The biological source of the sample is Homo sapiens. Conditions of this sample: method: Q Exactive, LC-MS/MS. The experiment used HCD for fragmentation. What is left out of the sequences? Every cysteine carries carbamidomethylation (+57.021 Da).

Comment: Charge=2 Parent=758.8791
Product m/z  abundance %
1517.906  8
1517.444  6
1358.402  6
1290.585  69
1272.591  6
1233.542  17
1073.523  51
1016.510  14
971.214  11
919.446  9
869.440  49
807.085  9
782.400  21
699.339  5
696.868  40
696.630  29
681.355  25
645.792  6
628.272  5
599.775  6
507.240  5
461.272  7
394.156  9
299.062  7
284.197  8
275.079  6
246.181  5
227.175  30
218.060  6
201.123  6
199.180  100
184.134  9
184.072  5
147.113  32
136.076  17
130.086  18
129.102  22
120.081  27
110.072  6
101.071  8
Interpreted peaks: 120.081 -> Imm-F | 129.102 -> y1-H2O+ | 130.086 -> y1-NH3+ | 136.076 -> Imm-Y | 147.113 -> y1+ | 199.180 -> a2+ | 218.060 -> internal GC | 227.175 -> b2+ | 246.181 -> y2+ | 275.079 -> internal GCG | 284.197 -> b3+ | 461.272 -> y5+ | 645.792 -> y13++ | 681.355 -> y7+ | 782.400 -> y8+ | 869.440 -> y9+ | 1016.510 -> y10+ | 1073.523 -> y11+ | 1233.542 -> y12+ | 1290.585 -> y13+
Interpretation: LIGCGFSTGYGSAVK - high, 99%
Modifications: only the fixed ones | Molecular formula: C67H105N17O21S | Error: +3.0 ppm | Share of listed intensity explained: 73% | Bonds covered: 10 of 14 | Protein: Alcohol dehydrogenase 1C (ADH1C, P00326) | Residues: 172-186 | Residues the ladder does not order: G9-Y10, G11-A13